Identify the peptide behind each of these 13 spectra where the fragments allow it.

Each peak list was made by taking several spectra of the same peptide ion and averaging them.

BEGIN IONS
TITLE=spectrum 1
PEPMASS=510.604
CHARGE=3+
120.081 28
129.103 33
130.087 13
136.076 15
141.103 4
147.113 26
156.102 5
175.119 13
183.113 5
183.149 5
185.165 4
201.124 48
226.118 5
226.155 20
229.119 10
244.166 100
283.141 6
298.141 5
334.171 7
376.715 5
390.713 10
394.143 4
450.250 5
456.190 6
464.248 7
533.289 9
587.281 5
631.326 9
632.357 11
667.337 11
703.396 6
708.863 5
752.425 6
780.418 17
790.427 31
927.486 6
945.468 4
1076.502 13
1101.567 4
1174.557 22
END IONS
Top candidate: IPMRPGQLFMDPK [0.90]
Backbone bonds with an ion: 4 of 12; Residues whose order the peaks leave open: P2-Q7, L8-D11
Ions assigned: {"immonium F": 120.081, "y(1)-H2O": 129.103, "y(1)-NH3": 130.087, "y(1)": 147.113, "a(2)": 183.149, "y(2)-H2O": 226.155, "y(2)": 244.166, "PGQ internal": 283.141, "b(7)++": 390.713, "FMD internal": 394.143, "PMRPGQ internal": 667.337, "y(12)++": 708.863, "a(7)": 752.425, "b(7)": 780.418}

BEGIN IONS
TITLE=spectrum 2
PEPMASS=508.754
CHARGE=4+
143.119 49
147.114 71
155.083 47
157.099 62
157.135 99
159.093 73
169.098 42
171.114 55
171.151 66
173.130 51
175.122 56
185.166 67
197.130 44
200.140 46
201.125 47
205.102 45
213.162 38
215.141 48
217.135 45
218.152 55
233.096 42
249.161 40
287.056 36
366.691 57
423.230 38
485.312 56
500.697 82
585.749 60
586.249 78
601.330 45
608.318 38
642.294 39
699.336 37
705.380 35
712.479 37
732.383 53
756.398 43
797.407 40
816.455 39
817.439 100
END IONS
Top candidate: IYN[Deamidated]EISKEAWAQWQHK [0.60] / other [0.40]
Ions assigned: {"y(1)": 147.114, "immonium W": 159.093, "a(2)": 249.161, "y(12)++": 756.398, "y(6)": 797.407}

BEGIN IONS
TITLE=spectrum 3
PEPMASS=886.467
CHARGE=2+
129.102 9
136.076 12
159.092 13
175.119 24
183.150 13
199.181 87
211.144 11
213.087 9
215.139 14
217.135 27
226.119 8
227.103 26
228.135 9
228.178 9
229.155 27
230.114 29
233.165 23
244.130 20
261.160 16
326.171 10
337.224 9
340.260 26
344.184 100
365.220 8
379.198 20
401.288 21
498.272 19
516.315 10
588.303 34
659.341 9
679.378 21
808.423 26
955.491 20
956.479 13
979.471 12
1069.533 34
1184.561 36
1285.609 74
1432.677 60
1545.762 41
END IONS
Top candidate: IILFTDNFEYDLIR [0.99]
Backbone bonds with an ion: 11 of 13; Residues whose order the peaks leave open: none
Ions assigned: {"immonium Y": 136.076, "y(1)": 175.119, "a(2)": 199.181, "LF-CO internal": 233.165, "LF internal": 261.160, "b(3)": 340.260, "y(3)": 401.288, "y(4)": 516.315, "y(5)": 679.378, "y(6)": 808.423, "y(7)": 955.491, "y(7) isotope": 956.479, "y(8)": 1069.533, "y(9)": 1184.561, "y(10)": 1285.609, "y(11)": 1432.677, "y(12)": 1545.762}

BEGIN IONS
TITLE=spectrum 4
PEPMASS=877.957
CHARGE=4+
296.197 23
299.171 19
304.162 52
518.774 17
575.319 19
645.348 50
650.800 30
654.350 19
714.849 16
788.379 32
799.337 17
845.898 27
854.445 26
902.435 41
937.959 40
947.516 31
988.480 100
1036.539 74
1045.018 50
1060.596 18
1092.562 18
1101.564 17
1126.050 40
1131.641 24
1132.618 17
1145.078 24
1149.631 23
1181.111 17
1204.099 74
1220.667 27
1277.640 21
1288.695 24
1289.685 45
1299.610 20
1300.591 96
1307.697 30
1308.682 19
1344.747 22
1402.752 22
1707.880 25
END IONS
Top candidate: ITVLVGHDSNIASLLTALDFKPYQLHDQN[Deamidated]ER [0.99]
Backbone bonds with an ion: 14 of 30; Protein's organism: Escherichia coli; Residues whose order the peaks leave open: I1-N10, P22-L25, H26-N29, E30-R31
Ions assigned: {"b(3)-H2O": 296.197, "NIA internal": 299.171, "y(2)": 304.162, "b(10)++": 518.774, "b(11)++": 575.319, "b(13)-H2O++": 645.348, "y(10)++": 650.800, "b(13)++": 654.350, "y(11)++": 714.849, "y(12)++": 788.379, "y(6)": 799.337, "y(13)++": 845.898, "y(14)++": 902.435, "y(15)++": 937.959, "y(16)++": 988.480, "b(10)": 1036.539, "y(17)++": 1045.018, "y(18)-H2O++": 1092.562, "y(18)++": 1101.564, "y(19)++": 1145.078, "b(11)": 1149.631, "b(12)": 1220.667, "b(13)-H2O": 1289.685, "y(10)": 1300.591, "b(13)": 1307.697, "b(13) isotope": 1308.682, "b(14)-H2O": 1402.752}

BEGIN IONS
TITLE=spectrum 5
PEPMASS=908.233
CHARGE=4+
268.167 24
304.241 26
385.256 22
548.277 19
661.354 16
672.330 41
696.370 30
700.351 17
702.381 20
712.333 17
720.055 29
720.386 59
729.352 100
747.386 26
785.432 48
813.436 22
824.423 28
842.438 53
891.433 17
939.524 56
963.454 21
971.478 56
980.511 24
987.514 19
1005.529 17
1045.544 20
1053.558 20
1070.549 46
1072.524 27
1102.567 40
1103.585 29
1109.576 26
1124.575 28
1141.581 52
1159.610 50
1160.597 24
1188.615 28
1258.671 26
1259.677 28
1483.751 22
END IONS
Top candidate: IAAGTQTM[Oxidation]TVYKPITLLANTAAEIAVELGNGQEPK [0.60] / other [0.40]
Ions assigned: {"y(6)": 672.330, "y(7)-NH3": 712.333, "y(7)": 729.352, "y(8)-H2O": 824.423, "y(8)": 842.438, "b(9)": 891.433, "y(9)": 971.478, "y(10)": 1070.549, "y(11)": 1141.581, "b(23)++": 1188.615}

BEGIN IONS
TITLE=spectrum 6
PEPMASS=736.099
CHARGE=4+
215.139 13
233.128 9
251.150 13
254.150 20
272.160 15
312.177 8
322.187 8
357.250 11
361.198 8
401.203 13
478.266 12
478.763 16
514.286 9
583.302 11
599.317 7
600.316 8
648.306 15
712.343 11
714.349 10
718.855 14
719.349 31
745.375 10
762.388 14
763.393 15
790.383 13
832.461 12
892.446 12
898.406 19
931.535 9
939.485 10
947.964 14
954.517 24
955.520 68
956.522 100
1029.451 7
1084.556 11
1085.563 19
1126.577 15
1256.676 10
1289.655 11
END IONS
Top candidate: IHAFNEEGMEPYPHGWDVWSNGIKK [0.90]
Backbone bonds with an ion: 11 of 24; Protein's organism: Escherichia coli; Residues whose order the peaks leave open: I1-H2, F4-N5, E7-G8, P11-Y12, P13-H14, G15-D17, W19-K25
Ions assigned: {"b(2)": 251.150, "b(3)": 322.187, "b(5)": 583.302, "b(6)": 712.343, "y(13)++": 762.388, "y(7)": 832.461, "y(15)++": 892.446, "b(8)": 898.406, "y(8)": 931.535, "y(16)-H2O++": 947.964, "b(9)": 1029.451, "y(11)": 1289.655}

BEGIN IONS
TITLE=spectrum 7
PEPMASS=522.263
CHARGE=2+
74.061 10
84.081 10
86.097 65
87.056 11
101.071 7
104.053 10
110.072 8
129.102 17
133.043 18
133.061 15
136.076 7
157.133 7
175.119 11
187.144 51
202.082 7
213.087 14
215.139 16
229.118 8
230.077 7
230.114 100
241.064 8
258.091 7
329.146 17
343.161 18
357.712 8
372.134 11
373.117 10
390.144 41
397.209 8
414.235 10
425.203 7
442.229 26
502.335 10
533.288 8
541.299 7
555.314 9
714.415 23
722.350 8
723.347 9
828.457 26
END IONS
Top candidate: IDNVLVC[Carbamidomethyl]PN [0.99]
Backbone bonds with an ion: 7 of 8; Protein's organism: Escherichia coli; Residues whose order the peaks leave open: I1-D2
Ions assigned: {"immonium L/I": 86.097, "immonium N": 87.056, "immonium C(cam)": 133.043, "y(1)": 133.061, "DN-CO internal": 202.082, "y(2)-NH3": 213.087, "b(2)": 229.118, "DN internal": 230.077, "y(2)": 230.114, "C[Carbamidomethyl]P internal": 258.091, "DNV internal": 329.146, "b(3)": 343.161, "y(3)-H2O": 372.134, "y(3)-NH3": 373.117, "y(3)": 390.144, "a(4)": 414.235, "b(4)-NH3": 425.203, "b(4)": 442.229, "b(5)": 555.314}

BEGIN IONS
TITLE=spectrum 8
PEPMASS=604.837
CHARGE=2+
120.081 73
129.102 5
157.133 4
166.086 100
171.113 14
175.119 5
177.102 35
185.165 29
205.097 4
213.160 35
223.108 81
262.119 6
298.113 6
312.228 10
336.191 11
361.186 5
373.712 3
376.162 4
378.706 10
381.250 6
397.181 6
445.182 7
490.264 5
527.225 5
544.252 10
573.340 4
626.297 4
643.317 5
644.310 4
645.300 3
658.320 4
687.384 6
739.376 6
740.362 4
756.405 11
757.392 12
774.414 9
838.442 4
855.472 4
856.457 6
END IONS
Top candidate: IVVFNNSVLGF [0.99]
Backbone bonds with an ion: 8 of 10; Protein's organism: Escherichia coli; Residues whose order the peaks leave open: I1-V2, F4-N5
Ions assigned: {"immonium F": 120.081, "y(1)": 166.086, "LG internal": 171.113, "a(2)": 185.165, "y(2)-H2O": 205.097, "b(2)": 213.160, "y(2)": 223.108, "FN internal": 262.119, "b(3)": 312.228, "y(3)": 336.191, "VFN internal": 361.186, "FNN internal": 376.162, "b(5)": 573.340, "b(6)": 687.384, "b(7)-H2O": 756.405, "b(7)-NH3": 757.392, "b(7)": 774.414, "b(8)-H2O": 855.472, "b(8)-NH3": 856.457}

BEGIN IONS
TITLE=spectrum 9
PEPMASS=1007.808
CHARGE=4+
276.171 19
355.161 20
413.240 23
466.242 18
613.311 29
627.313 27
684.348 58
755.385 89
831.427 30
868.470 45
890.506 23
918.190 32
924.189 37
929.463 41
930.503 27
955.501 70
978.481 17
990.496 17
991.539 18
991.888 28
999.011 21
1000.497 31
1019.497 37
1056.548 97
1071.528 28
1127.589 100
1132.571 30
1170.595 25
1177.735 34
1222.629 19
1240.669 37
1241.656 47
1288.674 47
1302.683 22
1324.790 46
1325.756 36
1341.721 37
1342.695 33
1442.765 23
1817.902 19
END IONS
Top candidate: ILEGLKPILAEFKPDVVLVHGDTTTTLATSLAAFYQR [0.90]
Backbone bonds with an ion: 14 of 36; Protein's organism: Escherichia coli; Residues whose order the peaks leave open: I1-G4, L5-F12, P14-T24, Y35-R37
Ions assigned: {"FK internal": 276.171, "b(4)": 413.240, "y(3)": 466.242, "y(4)": 613.311, "y(5)": 684.348, "y(6)": 755.385, "y(7)": 868.470, "y(8)": 955.501, "y(9)": 1056.548, "y(10)": 1127.589, "y(11)": 1240.669, "y(11) isotope": 1241.656, "y(24)++": 1288.674, "b(12)": 1324.790, "y(12)": 1341.721, "y(13)": 1442.765}

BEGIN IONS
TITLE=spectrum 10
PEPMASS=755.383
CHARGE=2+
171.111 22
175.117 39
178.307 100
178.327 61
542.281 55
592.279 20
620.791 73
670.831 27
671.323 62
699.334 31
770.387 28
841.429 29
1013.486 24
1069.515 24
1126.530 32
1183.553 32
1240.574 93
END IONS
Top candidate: IGVGGGGGNAVEHMVR [0.99]
Backbone bonds with an ion: 10 of 15; Protein's organism: Escherichia coli; Residues whose order the peaks leave open: I1-G2, G7-N9, H13-V15
Ions assigned: {"b(2)": 171.111, "y(1)": 175.117, "y(4)": 542.281, "y(12)++": 592.279, "y(13)++": 620.791, "y(5)": 671.323, "y(6)": 770.387, "y(7)": 841.429, "y(10)": 1069.515, "y(11)": 1126.530, "y(12)": 1183.553, "y(13)": 1240.574}

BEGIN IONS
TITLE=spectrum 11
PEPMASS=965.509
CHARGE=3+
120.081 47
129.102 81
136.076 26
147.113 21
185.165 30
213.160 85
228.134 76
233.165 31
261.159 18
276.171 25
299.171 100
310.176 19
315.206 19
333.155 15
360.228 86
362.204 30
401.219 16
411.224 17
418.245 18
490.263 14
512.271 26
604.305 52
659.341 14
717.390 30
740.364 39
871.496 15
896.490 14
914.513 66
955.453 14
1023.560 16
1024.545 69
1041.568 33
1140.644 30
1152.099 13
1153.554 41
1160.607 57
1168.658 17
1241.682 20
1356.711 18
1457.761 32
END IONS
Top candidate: IN[Deamidated]AFKPTADRPFVLGLPTGGTPMTTYK [0.90]
Backbone bonds with an ion: 8 of 26; Protein's organism: Escherichia coli; Residues whose order the peaks leave open: I1-K5, P6-L16, P17-T18, G19-T21, P22-M23
Ions assigned: {"immonium F": 120.081, "y(1)-H2O": 129.102, "immonium Y": 136.076, "y(1)": 147.113, "y(2)": 310.176, "FVL internal": 360.228, "y(3)": 411.224, "y(4)": 512.271, "y(6)": 740.364, "y(9)": 955.453, "y(22)-NH3++": 1152.099, "y(11)": 1153.554, "y(22)++": 1160.607}

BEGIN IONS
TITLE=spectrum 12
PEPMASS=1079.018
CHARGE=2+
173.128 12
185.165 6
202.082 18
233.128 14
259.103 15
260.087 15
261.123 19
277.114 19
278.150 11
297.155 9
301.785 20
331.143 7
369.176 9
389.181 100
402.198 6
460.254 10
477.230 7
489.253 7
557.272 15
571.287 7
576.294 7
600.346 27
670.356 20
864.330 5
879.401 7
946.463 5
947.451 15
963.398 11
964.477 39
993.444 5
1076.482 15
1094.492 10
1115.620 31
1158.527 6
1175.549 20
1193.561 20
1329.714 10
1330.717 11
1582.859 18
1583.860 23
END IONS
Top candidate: IVGGYTC[Carbamidomethyl]GANTVPYQVSLNSG [0.90]
Backbone bonds with an ion: 7 of 20; Residues whose order the peaks leave open: I1-A9, P13-Q15, S17-L18, N19-G21
Ions assigned: {"a(2)": 185.165, "y(3)-H2O": 259.103, "y(3)-NH3": 260.087, "y(3)": 277.114, "PYQ internal": 389.181, "SLNS internal": 402.198, "y(5)": 477.230, "y(6)": 576.294, "b(9)": 879.401, "y(9)-H2O": 946.463, "y(9)-NH3": 947.451, "y(9)": 964.477, "b(10)": 993.444, "b(11)-H2O": 1076.482, "b(11)": 1094.492, "b(12)-H2O": 1175.549, "b(12)": 1193.561}

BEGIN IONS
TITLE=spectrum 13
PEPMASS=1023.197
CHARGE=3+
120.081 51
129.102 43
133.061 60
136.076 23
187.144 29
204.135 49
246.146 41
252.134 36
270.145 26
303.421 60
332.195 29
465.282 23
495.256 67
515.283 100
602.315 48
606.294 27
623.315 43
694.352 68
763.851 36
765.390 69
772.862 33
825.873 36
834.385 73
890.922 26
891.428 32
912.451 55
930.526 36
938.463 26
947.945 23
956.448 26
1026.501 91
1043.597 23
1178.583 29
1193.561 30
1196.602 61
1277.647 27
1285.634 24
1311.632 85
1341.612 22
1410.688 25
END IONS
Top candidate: IITHPNFN[Deamidated]GNTLDNDIMLIKLSSPATLN [0.80] / IITHPN[Deamidated]FNGNTLDNDIMLIKLSSPATLN [0.10] / other [0.10]
Ions assigned, assuming the first: {"immonium F": 120.081, "y(1)": 133.061, "y(2)": 246.146, "PAT-H2O internal": 252.134, "PAT internal": 270.145, "b(4)": 465.282, "y(5)": 515.283, "y(6)": 602.315, "b(15)-NH3++": 825.873, "b(15)++": 834.385, "b(16)++": 890.922, "b(16)++ isotope": 891.428, "y(9)": 930.526, "b(8)": 938.463, "b(17)-NH3++": 947.945, "b(17)++": 956.448, "y(10)": 1043.597, "b(11)-NH3": 1193.561, "y(22)++": 1196.602}

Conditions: The sample comes from Escherichia coli. Method used for fragmentation: HCD.